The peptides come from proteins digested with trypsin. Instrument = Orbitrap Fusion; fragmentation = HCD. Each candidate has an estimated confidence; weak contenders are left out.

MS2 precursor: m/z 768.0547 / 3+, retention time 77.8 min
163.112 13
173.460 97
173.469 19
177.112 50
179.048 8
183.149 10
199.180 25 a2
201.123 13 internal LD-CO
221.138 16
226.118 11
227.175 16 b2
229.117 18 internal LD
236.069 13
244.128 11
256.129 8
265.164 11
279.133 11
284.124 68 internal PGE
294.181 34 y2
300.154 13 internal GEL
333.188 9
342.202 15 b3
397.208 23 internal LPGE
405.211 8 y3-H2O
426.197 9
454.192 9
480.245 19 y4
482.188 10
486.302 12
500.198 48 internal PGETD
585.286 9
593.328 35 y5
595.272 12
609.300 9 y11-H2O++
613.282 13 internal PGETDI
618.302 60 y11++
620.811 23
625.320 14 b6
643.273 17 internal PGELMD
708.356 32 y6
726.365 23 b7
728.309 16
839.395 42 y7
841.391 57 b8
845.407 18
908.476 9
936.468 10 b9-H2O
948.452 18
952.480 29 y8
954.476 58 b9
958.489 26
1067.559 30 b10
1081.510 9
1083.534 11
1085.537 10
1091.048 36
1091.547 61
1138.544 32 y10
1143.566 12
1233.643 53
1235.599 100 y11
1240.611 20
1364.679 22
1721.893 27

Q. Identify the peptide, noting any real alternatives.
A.
* ILDPGETDILPGELMDIGEFK | 99%

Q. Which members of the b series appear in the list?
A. b2, b3, b6, b7, b8, b9 and b10.

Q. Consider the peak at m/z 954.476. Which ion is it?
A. At m/z 954.476: b9, corresponding to the first 9 residues (ILDPGETDI), charge 1+.